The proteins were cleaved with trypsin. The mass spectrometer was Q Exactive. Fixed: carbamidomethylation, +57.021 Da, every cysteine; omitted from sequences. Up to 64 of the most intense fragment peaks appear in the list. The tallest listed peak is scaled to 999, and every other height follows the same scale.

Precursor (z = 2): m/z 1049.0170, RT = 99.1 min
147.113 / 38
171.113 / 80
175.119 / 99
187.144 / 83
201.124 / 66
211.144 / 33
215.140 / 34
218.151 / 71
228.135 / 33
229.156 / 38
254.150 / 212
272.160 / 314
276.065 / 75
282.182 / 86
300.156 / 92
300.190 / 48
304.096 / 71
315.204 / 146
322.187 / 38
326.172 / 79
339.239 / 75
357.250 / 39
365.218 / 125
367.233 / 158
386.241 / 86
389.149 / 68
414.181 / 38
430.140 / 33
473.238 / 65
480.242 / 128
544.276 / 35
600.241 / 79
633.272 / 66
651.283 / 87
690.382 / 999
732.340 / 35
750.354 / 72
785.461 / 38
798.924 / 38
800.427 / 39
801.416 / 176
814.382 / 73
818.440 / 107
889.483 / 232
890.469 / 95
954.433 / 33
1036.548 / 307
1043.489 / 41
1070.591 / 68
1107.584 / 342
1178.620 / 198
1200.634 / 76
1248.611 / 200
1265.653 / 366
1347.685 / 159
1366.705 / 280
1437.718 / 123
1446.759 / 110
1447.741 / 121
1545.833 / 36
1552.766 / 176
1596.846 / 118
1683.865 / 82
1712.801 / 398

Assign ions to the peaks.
{"y1": 147.11, "b2": 171.11, "LT-CO internal": 187.14, "y2-NH3": 201.12, "PL internal": 211.14, "LT internal": 215.14, "y2": 218.15, "b3-H2O": 254.15, "b3": 272.16, "CD internal": 276.07, "PLD internal": 326.17, "y3": 365.22, "b4-H2O": 367.23, "ICD internal": 389.15, "PLDF internal": 473.24, "y4": 480.24, "PLDFA internal": 544.28, "y6": 690.38, "y7-H2O": 800.43, "y7-NH3": 801.42, "b8-H2O": 814.38, "y7": 818.44, "y8": 889.48, "y9": 1036.55, "b11-H2O": 1043.49, "y10": 1107.58, "y11": 1178.62, "y12": 1265.65, "y13": 1366.71, "y15": 1552.77, "y16": 1712.80}

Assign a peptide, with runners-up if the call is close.
GLTICDATSAAFAQPLDFAK
Probability: 99%
Other candidates: none in contention

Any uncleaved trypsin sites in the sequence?
Zero missed sites.